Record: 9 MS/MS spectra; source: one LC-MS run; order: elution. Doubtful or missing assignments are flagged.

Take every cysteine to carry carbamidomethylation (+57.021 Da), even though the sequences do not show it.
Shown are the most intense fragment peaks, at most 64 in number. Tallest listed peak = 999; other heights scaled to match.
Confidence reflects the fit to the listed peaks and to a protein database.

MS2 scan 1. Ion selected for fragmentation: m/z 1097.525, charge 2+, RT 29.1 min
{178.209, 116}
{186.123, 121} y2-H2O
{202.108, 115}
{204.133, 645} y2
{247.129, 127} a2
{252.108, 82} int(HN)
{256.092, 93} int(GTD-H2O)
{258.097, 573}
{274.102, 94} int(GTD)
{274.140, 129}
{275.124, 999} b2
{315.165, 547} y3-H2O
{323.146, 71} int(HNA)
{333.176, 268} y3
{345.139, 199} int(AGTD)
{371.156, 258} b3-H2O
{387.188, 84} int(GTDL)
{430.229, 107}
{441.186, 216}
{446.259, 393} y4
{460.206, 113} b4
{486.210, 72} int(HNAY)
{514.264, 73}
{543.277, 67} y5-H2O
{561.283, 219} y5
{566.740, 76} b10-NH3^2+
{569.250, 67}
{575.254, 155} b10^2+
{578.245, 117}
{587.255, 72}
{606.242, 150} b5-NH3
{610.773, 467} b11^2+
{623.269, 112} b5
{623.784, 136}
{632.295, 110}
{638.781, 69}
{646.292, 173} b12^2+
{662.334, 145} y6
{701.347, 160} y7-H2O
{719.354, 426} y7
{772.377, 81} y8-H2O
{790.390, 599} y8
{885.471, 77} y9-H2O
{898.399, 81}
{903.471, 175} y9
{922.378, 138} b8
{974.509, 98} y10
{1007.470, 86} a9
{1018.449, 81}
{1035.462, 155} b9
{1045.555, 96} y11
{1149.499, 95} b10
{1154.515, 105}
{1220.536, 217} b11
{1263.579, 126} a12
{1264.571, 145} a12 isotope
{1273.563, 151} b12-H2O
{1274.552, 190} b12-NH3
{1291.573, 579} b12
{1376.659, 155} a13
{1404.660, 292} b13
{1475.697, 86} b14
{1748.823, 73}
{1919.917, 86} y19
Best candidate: HHNAYTTN(-17.03)LNAAIAGTDLEGK
Estimated confidence: 70%

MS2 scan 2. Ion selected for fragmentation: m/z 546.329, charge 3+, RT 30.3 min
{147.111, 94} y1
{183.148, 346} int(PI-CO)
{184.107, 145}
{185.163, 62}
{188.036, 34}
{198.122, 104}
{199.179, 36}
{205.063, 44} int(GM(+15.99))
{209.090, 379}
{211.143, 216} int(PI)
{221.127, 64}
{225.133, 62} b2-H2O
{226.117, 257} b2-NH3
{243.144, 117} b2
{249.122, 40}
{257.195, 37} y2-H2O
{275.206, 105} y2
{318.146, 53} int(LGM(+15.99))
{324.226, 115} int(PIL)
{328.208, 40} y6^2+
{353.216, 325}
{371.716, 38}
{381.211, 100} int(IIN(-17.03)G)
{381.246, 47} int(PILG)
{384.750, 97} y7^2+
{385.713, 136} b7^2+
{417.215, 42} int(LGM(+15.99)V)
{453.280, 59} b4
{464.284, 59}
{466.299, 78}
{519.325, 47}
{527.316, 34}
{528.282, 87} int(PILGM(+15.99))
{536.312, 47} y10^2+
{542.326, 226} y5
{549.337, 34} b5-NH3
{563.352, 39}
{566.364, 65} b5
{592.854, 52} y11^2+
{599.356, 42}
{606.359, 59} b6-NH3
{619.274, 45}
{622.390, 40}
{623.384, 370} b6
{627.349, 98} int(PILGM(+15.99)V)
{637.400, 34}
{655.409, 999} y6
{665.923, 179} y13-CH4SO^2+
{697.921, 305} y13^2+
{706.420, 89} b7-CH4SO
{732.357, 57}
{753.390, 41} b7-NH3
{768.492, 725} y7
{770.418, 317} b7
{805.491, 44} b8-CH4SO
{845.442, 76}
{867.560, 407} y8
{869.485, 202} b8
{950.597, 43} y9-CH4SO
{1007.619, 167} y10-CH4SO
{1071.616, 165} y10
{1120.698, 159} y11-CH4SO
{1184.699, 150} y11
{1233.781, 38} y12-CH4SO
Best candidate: NKPILGM(+15.99)VIIN(-17.03)GLKK
Estimated confidence: 70%

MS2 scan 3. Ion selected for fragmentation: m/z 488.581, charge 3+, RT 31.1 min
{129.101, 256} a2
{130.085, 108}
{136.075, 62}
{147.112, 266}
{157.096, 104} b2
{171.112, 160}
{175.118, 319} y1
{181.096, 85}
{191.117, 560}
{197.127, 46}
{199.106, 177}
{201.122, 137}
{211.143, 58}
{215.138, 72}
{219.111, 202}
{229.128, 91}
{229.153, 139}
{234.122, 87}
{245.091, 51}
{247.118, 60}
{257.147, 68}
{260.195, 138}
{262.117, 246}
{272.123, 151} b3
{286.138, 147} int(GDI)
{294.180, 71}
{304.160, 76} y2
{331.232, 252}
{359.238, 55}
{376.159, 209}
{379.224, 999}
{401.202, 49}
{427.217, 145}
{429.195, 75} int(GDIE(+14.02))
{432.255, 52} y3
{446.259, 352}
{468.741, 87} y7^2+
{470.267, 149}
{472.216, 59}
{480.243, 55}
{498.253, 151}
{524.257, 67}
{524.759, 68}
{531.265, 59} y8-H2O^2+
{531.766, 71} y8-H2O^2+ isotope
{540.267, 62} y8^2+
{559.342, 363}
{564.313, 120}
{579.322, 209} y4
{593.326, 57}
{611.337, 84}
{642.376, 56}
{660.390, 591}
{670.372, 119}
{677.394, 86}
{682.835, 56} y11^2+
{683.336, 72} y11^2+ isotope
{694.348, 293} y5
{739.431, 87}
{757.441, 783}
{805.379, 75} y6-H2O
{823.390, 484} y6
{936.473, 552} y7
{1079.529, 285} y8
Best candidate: VGDIE(+14.02)LEDFKER
Estimated confidence: 90%
Mods: methylation on E5
Protein: Adenylosuccinate synthetase (purA, A5FHR3)
Position in protein: 148-159
Organism: Flavobacterium johnsoniae

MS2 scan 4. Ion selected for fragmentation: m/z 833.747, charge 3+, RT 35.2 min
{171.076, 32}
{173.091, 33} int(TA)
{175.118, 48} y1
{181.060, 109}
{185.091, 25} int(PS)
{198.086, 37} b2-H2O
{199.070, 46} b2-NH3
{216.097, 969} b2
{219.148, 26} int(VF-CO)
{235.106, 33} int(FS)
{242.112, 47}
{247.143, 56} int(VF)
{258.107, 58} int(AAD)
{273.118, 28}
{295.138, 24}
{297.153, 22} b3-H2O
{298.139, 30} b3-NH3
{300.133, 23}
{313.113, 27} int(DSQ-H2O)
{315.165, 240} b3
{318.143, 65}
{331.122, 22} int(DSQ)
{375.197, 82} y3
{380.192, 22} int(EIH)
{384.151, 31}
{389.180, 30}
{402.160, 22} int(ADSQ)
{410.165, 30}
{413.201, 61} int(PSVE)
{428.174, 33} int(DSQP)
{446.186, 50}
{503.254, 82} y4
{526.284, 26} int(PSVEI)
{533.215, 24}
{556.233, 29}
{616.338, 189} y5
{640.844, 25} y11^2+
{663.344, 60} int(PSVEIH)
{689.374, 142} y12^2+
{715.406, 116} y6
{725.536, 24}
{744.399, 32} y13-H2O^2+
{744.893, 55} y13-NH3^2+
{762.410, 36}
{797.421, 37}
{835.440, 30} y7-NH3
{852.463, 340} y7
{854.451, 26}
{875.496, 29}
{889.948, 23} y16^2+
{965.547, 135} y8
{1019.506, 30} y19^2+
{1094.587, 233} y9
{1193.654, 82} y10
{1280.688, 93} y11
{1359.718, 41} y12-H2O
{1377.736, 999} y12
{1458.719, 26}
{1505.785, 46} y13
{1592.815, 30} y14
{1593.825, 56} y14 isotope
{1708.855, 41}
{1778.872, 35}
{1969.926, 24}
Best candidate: SQVFSTAADSQPSVEIHVLQGE(+14.02)R
Estimated confidence: 90%
Mods: methylation on E22
Protein: Chaperone protein DnaK (dnaK, A5FGL1)
Position in protein: 417-439
Organism: Flavobacterium johnsoniae

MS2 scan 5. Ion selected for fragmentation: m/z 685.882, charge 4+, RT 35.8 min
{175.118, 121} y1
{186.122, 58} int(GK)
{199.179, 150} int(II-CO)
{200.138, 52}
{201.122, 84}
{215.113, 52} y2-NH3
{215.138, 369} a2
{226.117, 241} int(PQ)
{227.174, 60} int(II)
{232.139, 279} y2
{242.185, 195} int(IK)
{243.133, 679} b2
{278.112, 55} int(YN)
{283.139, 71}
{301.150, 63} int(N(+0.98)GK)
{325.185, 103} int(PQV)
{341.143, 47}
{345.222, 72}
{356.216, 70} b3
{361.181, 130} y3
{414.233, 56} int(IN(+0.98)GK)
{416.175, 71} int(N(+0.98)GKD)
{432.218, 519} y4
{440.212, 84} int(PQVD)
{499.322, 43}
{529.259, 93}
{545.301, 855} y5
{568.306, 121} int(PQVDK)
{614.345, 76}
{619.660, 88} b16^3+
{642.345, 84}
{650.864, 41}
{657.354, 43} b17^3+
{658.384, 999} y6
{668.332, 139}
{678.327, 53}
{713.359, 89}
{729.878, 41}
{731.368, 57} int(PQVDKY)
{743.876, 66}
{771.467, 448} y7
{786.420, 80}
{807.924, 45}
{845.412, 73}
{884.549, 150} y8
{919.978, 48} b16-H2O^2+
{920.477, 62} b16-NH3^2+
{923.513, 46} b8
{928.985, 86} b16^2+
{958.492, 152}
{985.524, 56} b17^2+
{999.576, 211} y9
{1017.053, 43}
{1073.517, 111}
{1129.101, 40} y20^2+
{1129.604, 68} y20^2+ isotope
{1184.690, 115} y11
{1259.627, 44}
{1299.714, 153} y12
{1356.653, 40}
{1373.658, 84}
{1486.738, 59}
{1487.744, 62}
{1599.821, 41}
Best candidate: IEIKPQVDKYNIN(+0.98)GKDIIILAEGR
Estimated confidence: 95%
Mods: deamidation on N13
Protein: Adenosylhomocysteinase (ahcY, A5FJK3)
Position in protein: 326-349
Organism: Flavobacterium johnsoniae

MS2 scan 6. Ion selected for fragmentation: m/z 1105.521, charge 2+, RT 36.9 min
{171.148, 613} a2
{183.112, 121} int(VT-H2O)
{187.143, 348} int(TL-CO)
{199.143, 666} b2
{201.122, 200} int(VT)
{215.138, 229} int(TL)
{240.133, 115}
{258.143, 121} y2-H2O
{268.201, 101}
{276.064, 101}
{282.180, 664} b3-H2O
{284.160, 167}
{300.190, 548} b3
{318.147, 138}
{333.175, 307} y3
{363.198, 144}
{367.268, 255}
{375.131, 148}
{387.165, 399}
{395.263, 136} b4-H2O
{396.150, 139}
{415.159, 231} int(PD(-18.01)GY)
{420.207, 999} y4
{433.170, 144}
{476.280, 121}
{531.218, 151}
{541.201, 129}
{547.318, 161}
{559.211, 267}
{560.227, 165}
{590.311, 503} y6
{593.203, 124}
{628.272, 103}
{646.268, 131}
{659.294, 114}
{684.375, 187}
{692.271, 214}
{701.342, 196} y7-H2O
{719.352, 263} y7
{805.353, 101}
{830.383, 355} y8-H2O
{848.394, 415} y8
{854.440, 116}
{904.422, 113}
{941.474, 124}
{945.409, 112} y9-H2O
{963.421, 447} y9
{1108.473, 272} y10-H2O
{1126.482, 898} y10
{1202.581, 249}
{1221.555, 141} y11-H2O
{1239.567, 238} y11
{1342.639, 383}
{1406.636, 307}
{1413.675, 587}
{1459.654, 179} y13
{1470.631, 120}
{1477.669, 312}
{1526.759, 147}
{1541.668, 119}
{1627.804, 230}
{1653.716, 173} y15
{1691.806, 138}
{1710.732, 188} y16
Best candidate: VVTLSGPD(-18.01)GYIYDEEGISGEK
Estimated confidence: 85%
Mods: dehydration on D8
Protein: Glutamate dehydrogenase (Fjoh_0708, A5FM33)
Position in protein: 256-276
Organism: Flavobacterium johnsoniae

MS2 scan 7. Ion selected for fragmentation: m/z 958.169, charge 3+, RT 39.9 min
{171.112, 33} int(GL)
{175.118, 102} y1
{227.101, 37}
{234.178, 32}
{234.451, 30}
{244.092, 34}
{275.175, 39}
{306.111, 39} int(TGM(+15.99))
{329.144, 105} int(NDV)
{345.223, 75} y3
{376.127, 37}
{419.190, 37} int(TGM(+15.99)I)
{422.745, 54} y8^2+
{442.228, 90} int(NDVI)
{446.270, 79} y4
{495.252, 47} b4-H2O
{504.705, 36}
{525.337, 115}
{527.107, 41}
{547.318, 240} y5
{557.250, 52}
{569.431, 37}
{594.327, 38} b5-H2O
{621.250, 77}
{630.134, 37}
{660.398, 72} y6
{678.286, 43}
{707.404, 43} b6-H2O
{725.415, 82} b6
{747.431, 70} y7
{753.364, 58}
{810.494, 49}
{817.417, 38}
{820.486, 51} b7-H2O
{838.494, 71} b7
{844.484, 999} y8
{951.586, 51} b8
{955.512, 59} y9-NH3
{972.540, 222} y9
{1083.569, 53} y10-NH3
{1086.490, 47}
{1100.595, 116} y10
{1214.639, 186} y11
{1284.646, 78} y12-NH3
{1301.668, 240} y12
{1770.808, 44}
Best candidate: (+42.01)-LKNDVILISDTGM(+15.99)ISNQQPSITTGLR
Estimated confidence: 50%
Not ruled out: LK(+42.01)NDVILISDTGM(+15.99)ISNQQPSITTGLR (35%)
The fragments leave the site open.
Protein: Peptidase subfamily M20A peptidase dimerisation domain protein (Fjoh_1360, A5FK78)
Position in protein: 176-201
Organism: Flavobacterium johnsoniae

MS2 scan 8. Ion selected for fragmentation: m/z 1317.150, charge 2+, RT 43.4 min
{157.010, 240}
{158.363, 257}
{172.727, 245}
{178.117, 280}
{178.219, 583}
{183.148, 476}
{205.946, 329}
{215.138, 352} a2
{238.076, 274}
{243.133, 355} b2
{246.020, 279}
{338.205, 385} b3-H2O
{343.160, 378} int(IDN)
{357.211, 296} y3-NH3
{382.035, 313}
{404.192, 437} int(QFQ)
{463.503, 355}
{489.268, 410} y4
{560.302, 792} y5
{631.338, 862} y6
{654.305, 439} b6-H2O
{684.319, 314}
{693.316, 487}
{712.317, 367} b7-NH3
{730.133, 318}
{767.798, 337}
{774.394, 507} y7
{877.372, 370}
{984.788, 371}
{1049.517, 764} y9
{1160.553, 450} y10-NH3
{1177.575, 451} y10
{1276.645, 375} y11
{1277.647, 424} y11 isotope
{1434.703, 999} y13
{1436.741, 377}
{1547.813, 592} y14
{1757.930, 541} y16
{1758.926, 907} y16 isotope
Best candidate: ELIDNSGM(+15.99)PILSAVQFQE(+14.02)AADQVK
Estimated confidence: 40%

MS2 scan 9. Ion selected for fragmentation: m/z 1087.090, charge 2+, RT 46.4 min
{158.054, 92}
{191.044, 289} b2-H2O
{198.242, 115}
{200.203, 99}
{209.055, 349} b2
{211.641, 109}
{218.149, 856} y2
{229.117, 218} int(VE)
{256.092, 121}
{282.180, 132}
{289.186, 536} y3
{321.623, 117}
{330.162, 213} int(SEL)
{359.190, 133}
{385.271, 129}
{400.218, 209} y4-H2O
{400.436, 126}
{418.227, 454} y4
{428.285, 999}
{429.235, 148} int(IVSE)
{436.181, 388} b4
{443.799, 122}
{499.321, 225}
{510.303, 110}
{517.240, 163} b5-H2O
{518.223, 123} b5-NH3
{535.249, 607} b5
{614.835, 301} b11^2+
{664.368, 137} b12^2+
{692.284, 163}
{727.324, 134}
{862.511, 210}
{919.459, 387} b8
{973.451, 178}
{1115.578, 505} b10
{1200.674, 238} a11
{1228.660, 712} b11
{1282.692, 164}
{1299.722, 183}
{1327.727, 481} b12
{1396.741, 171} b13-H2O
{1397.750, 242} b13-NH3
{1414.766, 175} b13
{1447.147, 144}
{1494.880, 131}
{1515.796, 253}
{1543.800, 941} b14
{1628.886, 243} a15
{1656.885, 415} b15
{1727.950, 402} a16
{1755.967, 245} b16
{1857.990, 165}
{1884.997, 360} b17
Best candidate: EGLNVEVRPVIVSELVEAAK with a sodium ion in place of a proton (+21.982 Da) (unlocalised)
Estimated confidence: 90%
Protein: Branched-chain-amino-acid aminotransferase (Fjoh_4770, A5FAK5)
Position in protein: 272-291
Organism: Flavobacterium johnsoniae

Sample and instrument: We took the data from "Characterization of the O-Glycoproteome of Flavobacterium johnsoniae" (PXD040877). Sample species: Flavobacterium johnsoniae UW101. The study characterises the O-glycoproteome of the gliding Bacteroidota bacterium Flavobacterium johnsoniae, identifying glycosylation sites and the major glycan structure. Cells were fractionated into membrane (cell envelope), soluble and culture fluid fractions. Each fraction was separated by SDS-PAGE into 12 bands and analysed. Sample conditions: strain: UW101; material: soluble fraction; extract: SDS-PAGE gel bands, trypsin digest. The protein sample was treated with trypsin for digestion. MS instrument: Orbitrap Fusion Lumos.